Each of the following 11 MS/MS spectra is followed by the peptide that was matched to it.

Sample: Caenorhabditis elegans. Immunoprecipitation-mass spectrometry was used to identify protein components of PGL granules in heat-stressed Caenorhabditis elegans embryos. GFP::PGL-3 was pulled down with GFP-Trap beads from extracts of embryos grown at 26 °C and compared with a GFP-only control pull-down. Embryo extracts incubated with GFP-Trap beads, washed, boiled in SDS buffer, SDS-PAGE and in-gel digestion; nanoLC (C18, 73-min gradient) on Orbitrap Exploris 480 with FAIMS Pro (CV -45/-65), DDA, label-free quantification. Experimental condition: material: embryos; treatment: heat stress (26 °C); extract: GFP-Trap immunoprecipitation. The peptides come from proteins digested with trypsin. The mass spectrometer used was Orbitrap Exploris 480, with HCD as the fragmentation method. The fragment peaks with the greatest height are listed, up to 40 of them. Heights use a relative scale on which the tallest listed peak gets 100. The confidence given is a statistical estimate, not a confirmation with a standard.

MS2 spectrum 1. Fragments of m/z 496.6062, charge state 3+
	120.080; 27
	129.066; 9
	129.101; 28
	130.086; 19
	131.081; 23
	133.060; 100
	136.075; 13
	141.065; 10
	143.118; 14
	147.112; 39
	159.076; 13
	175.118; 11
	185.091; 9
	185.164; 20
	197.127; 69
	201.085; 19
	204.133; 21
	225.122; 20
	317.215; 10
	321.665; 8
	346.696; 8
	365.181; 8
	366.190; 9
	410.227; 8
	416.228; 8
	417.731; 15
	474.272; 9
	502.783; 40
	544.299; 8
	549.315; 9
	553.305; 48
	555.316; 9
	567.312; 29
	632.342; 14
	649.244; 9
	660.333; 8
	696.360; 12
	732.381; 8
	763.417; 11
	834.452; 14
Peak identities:
| m/z | ion |
|---|---|
| 197.127 | a2 |
| 553.305 | y11++ |
| 502.783 | y10++ |
| 147.112 | y1 |
| 129.101 | y1-H2O |
| 131.081 | int(GT-CO) |
| 225.122 | b2 |
| 130.086 | y1-NH3 |
| 417.731 | y8++ |
| 834.452 | y8 |
| 632.342 | y13++ |
| 159.076 | int(GT) |
| 763.417 | y7 |
| 141.065 | int(GT-H2O) |
| 474.272 | y9++ |
| 346.696 | y6++ |
| 544.299 | y11-H2O++ |
| 365.181 | b4-H2O |
Proposed peptide: (pyro)-QLGTTGLAAHAHTVK
P(correct): 90%
Calculated monoisotopic mass: 1486.7892 Da
Cleavages seen: 8 of 14
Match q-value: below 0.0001
Protein's organism: Caenorhabditis elegans

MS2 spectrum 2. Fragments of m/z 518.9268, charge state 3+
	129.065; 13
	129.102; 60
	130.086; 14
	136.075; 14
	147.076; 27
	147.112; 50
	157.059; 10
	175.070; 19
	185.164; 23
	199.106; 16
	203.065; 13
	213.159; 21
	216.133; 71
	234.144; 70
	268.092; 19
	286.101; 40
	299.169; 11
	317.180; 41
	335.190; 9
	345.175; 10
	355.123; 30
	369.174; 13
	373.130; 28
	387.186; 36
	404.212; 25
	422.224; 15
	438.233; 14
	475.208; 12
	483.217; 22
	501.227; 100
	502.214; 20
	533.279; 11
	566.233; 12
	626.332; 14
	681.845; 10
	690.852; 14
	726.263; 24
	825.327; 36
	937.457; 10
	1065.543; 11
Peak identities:
| m/z | ion |
|---|---|
| 129.102 | y1-H2O |
| 147.112 | y1 |
| 286.101 | b3-H2O |
| 387.186 | int(KEE) |
| 373.130 | b4-H2O |
| 147.076 | a2 |
| 175.070 | b2 |
| 130.086 | y1-NH3 |
| 438.233 | y3 |
| 690.852 | y11++ |
| 626.332 | y10++ |
| 136.075 | imm. Y |
| 369.174 | int(KEE-H2O) |
| 1065.543 | y8 |
| 533.279 | y8++ |
| 681.845 | y11-H2O++ |
| 157.059 | b2-H2O |
| 937.457 | y7 |
Proposed peptide: SSESVKEEQIYQK
P(correct): 99%
Calculated monoisotopic mass: 1553.7573 Da
Cleavages seen: 6 of 12
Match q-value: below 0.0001
Protein's organism: Caenorhabditis elegans

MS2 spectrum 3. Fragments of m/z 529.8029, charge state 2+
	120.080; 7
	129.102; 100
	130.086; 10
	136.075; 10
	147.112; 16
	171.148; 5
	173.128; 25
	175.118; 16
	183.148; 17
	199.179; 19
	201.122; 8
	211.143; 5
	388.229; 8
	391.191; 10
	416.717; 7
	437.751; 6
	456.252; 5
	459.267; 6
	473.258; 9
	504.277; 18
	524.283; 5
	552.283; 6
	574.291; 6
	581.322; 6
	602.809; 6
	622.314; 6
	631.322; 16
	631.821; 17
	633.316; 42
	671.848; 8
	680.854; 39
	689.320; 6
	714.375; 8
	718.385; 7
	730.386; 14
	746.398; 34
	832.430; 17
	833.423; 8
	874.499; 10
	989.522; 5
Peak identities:
| m/z | ion |
|---|---|
| 129.102 | y1-H2O |
| 199.179 | a2 |
| 832.430 | y7 |
| 147.112 | y1 |
| 130.086 | y1-NH3 |
| 136.075 | imm. Y |
| 473.258 | y8++ |
| 201.122 | y2-NH3 |
| 718.385 | y6 |
| 416.717 | y7++ |
| 581.322 | y5 |
Proposed peptide: IINHLSYAK
P(correct): 99%
Calculated monoisotopic mass: 1057.5920 Da
Cleavages seen: 5 of 8
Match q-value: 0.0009
Protein's organism: Caenorhabditis elegans

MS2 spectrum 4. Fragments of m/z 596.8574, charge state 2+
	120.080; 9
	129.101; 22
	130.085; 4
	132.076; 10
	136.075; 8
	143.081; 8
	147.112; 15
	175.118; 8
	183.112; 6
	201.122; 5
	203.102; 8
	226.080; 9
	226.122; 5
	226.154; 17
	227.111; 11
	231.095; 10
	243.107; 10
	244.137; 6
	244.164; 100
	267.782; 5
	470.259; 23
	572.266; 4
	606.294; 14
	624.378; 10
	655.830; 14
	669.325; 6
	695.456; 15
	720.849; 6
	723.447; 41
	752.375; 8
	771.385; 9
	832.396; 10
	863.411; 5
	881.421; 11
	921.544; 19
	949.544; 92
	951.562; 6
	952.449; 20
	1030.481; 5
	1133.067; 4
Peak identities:
| m/z | ion |
|---|---|
| 244.164 | y2 |
| 949.544 | b9 |
| 723.447 | b7 |
| 470.259 | y4 |
| 129.101 | y1-H2O |
| 921.544 | a9 |
| 226.154 | y2-H2O |
| 147.112 | y1 |
| 695.456 | a7 |
| 227.111 | b2-NH3 |
| 624.378 | b6 |
| 244.137 | b2 |
| 130.085 | y1-NH3 |
Proposed peptide: SRPIVAVPEPK
P(correct): 99%
Calculated monoisotopic mass: 1191.6976 Da
Cleavages seen: 5 of 10
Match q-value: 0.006
Protein's organism: Caenorhabditis elegans

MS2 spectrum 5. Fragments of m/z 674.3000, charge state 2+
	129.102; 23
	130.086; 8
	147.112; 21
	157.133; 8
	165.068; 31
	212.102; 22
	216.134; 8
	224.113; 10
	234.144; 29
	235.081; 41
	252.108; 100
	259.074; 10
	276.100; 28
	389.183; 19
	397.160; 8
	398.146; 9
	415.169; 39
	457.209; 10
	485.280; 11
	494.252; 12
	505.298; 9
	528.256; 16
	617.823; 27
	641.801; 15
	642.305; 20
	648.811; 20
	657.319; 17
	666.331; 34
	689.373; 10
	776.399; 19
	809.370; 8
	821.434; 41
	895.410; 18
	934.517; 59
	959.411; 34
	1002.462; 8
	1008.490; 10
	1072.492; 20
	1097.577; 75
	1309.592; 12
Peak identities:
| m/z | ion |
|---|---|
| 959.411 | y8 |
| 276.100 | b2 |
| 129.102 | y1-H2O |
| 212.102 | b2-CH4SO |
| 147.112 | y1 |
| 1072.492 | y9 |
| 389.183 | b3 |
| 895.410 | y8-CH4SO |
| 1008.490 | y9-CH4SO |
| 259.074 | b2-NH3 |
| 130.086 | y1-NH3 |
Proposed peptide: M(ox)QISDM(ox)YSNVK
P(correct): 90%
Calculated monoisotopic mass: 1346.5846 Da
Cleavages seen: 3 of 10
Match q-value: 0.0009
Protein's organism: Caenorhabditis elegans

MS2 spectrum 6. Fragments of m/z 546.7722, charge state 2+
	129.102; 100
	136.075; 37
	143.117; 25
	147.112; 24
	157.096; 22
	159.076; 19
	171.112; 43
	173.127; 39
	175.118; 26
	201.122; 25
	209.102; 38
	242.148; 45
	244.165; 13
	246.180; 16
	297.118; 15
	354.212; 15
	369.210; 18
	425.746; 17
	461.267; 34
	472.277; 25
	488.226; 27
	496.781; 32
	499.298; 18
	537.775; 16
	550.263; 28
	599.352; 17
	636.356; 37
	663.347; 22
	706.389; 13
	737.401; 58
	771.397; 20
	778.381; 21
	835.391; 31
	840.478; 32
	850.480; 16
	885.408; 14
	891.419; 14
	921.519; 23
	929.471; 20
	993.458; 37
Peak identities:
| m/z | ion |
|---|---|
| 129.102 | a2 |
| 993.458 | y9 |
| 835.391 | y7 |
| 550.263 | y4 |
| 488.226 | y9-H2O++ |
| 175.118 | y1 |
| 663.347 | y5 |
| 157.096 | b2 |
| 778.381 | y6 |
| 929.471 | y9-CH4SO |
| 771.397 | b8 |
| 599.352 | y5-CH4SO |
| 537.775 | prec-H2O++ |
Proposed peptide: VGTGDLEVM(ox)R
P(correct): 99%
Calculated monoisotopic mass: 1091.5281 Da
Cleavages seen: 8 of 9
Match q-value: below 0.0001
Protein's organism: Caenorhabditis elegans

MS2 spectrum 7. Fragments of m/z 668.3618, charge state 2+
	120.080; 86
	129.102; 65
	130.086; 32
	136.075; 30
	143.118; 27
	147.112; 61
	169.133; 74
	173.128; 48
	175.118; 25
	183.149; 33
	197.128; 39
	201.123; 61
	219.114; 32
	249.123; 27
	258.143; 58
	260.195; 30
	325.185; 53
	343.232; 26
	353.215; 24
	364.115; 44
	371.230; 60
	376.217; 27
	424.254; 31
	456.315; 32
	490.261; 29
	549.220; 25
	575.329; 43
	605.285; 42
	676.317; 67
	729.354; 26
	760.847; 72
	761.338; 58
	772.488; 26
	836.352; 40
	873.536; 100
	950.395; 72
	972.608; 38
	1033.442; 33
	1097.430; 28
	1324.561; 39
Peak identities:
| m/z | ion |
|---|---|
| 873.536 | y8 |
| 129.102 | y1-H2O |
| 147.112 | y1 |
| 364.115 | b3 |
| 972.608 | y9 |
| 130.086 | y1-NH3 |
| 260.195 | y2 |
| 772.488 | y7 |
Proposed peptide: SEM(ox)VTQLASILK
P(correct): 90%
Calculated monoisotopic mass: 1334.7116 Da
Cleavages seen: 5 of 11
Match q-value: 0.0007
Protein's organism: Caenorhabditis elegans

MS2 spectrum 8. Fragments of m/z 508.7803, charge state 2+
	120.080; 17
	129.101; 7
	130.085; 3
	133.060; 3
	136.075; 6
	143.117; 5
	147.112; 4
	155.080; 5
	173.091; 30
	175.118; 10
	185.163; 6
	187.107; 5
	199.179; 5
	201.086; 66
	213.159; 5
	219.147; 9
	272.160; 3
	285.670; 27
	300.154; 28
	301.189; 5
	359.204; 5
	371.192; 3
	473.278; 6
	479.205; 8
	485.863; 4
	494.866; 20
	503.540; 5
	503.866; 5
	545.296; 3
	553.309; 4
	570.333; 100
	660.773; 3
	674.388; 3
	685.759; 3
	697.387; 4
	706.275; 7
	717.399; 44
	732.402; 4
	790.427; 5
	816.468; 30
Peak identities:
| m/z | ion |
|---|---|
| 570.333 | y5 |
| 201.086 | b2 |
| 717.399 | y6 |
| 173.091 | a2 |
| 816.468 | y7 |
| 300.154 | b3 |
| 285.670 | y5++ |
| 120.080 | imm. F |
| 175.118 | y1 |
| 473.278 | y4 |
| 155.080 | int(PG) |
| 359.204 | y6++ |
| 553.309 | y5-NH3 |
| 272.160 | a3 |
Proposed peptide: AEVFPGLQR
P(correct): 99%
Calculated monoisotopic mass: 1015.5451 Da
Cleavages seen: 5 of 8
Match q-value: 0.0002

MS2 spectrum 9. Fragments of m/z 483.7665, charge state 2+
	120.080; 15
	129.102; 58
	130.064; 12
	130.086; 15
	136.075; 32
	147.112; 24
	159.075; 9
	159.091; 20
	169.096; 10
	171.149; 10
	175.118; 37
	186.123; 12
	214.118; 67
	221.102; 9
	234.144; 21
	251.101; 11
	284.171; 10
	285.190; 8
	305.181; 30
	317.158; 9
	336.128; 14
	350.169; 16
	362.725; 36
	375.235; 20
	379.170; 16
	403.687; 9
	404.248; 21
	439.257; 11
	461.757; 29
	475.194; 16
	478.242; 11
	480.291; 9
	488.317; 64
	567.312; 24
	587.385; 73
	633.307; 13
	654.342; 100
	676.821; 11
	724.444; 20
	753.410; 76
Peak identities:
| m/z | ion |
|---|---|
| 654.342 | y6 |
| 753.410 | y7 |
| 214.118 | b3 |
| 129.102 | y1-H2O |
| 136.075 | imm. Y |
| 305.181 | y3 |
| 147.112 | y1 |
| 567.312 | y5 |
| 404.248 | y4 |
| 234.144 | y2 |
| 350.169 | int(VSY) |
| 130.086 | y1-NH3 |
| 186.123 | a3 |
| 251.101 | int(SY) |
| 159.075 | int(AS) |
Proposed peptide: GGVVSYVASK
P(correct): 99%
Calculated monoisotopic mass: 965.5182 Da
Cleavages seen: 7 of 9
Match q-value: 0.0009
Protein's organism: Caenorhabditis elegans

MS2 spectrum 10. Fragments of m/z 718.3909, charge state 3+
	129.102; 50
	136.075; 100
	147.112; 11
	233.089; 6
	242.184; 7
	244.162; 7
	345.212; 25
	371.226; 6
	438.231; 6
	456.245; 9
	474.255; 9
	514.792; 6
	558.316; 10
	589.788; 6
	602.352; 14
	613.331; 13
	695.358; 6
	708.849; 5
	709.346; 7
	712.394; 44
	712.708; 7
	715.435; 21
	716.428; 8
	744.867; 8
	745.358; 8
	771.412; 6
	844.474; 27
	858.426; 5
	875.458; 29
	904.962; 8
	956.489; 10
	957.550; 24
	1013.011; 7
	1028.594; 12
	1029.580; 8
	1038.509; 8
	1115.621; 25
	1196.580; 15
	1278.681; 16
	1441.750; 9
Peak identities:
| m/z | ion |
|---|---|
| 136.075 | imm. Y |
| 129.102 | y1-H2O |
| 712.394 | b7 |
| 875.458 | b8 |
| 844.474 | y7 |
| 345.212 | y3 |
| 1115.621 | y10 |
| 957.550 | y8 |
| 715.435 | y6 |
| 1278.681 | y11 |
| 1196.580 | b11 |
| 602.352 | y5 |
| 613.331 | b6 |
| 1028.594 | y9 |
| 147.112 | y1 |
| 956.489 | y17++ |
| 558.316 | y10++ |
| 474.255 | y4 |
| 456.245 | y4-H2O |
| 1441.750 | y12 |
| 1038.509 | b9 |
| 904.962 | b16++ |
| 1013.011 | y18++ |
| 712.708 | prec-NH3+++ |
| 242.184 | b2 |
| 438.231 | b8++ |
| 514.792 | y9++ |
| 695.358 | b7-NH3 |
| 371.226 | b3 |
| 589.788 | b11-H2O++ |
| 858.426 | b8-NH3 |
Proposed peptide: KLEAGNVYYSALEIKEPTK
P(correct): 99%
Calculated monoisotopic mass: 2152.1416 Da
Cleavages seen: 15 of 18
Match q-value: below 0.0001
Protein's organism: Caenorhabditis elegans

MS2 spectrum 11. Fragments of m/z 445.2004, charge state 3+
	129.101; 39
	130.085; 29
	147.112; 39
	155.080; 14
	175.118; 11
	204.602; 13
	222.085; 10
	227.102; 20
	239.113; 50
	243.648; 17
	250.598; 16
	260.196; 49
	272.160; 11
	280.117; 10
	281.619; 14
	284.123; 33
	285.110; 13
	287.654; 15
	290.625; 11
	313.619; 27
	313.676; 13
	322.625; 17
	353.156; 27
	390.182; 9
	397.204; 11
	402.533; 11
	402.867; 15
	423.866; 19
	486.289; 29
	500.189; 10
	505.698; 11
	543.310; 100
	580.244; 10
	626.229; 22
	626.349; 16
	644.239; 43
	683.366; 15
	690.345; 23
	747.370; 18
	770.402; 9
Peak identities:
| m/z | ion |
|---|---|
| 543.310 | y5 |
| 239.113 | b2 |
| 260.196 | y2 |
| 644.239 | b6 |
| 147.112 | y1 |
| 129.101 | y1-H2O |
| 284.123 | int(GPE) |
| 130.085 | y1-NH3 |
| 486.289 | y4 |
| 353.156 | b3 |
| 313.619 | b6-H2O++ |
| 690.345 | y6 |
| 626.229 | b6-H2O |
| 227.102 | int(PE) |
| 423.866 | prec-CH4SO+++ |
| 747.370 | y7 |
| 322.625 | b6++ |
| 243.648 | y4++ |
| 250.598 | b4++ |
| 626.349 | y6-CH4SO |
| 683.366 | y7-CH4SO |
| 155.080 | int(GP) |
| 285.110 | b5-H2O++ |
| 397.204 | int(GPEL) |
| 272.160 | y5++ |
| 500.189 | b4 |
| 580.244 | b6-CH4SO |
| 770.402 | y8-CH4SO |
Proposed peptide: THNM(ox)SGM(ox)GPELK
P(correct): 99%
Calculated monoisotopic mass: 1332.5802 Da
Cleavages seen: 9 of 11
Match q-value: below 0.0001
Protein's organism: Caenorhabditis elegans